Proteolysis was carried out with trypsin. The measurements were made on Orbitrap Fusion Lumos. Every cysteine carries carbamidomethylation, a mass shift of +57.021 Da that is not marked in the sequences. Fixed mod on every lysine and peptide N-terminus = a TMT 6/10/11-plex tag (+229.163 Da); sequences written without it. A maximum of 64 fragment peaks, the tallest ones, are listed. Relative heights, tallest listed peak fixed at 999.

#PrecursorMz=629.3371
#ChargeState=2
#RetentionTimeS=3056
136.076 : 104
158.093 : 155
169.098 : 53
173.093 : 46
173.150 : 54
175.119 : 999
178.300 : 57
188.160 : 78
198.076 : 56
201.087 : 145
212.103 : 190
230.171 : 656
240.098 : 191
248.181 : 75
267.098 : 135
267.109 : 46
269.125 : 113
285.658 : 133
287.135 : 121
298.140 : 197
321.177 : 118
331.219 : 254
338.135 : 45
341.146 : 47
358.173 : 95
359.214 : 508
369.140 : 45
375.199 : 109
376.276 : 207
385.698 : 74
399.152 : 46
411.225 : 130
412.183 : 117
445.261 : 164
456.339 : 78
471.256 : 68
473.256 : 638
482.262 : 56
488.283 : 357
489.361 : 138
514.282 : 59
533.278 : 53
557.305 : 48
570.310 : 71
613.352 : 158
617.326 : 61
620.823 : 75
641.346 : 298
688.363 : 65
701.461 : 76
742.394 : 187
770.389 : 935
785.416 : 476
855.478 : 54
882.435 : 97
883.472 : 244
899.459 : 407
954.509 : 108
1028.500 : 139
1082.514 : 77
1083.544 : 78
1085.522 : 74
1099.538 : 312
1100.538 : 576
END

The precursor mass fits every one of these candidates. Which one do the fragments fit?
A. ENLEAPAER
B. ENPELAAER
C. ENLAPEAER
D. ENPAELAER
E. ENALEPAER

ENPAELAER, option D. How many b and y ions match? 9 for A, 11 for B, 9 for C, 15 for D and 9 for E.

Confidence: very strong, 99%
Fragment matches: 175.119 y(1), 375.199 y(3), 488.283 y(4), 617.326 y(5), 688.363 y(6), 785.416 y(7), 899.459 y(8), 359.214 b(1), 473.256 b(2), 570.310 b(3), 641.346 b(4), 770.389 b(5), 883.472 b(6), 954.509 b(7), 1083.544 b(8), 158.093 y(1)-NH3, 287.135 y(2)-NH3, 358.173 y(3)-NH3, 471.256 y(4)-NH3, 882.435 y(8)-NH3, 331.219 a(1), 445.261 a(2), 613.352 a(4), 742.394 a(5), 855.478 a(6), 620.823 precursor-NH3++, 169.098 int. PA, 173.093 int. AE-CO, 201.087 int. AE, 212.103 int. NP, 298.140 int. PAE, 411.225 int. PAEL, 412.183 int. NPAE, 482.262 int. PAELA, 230.171 intact tag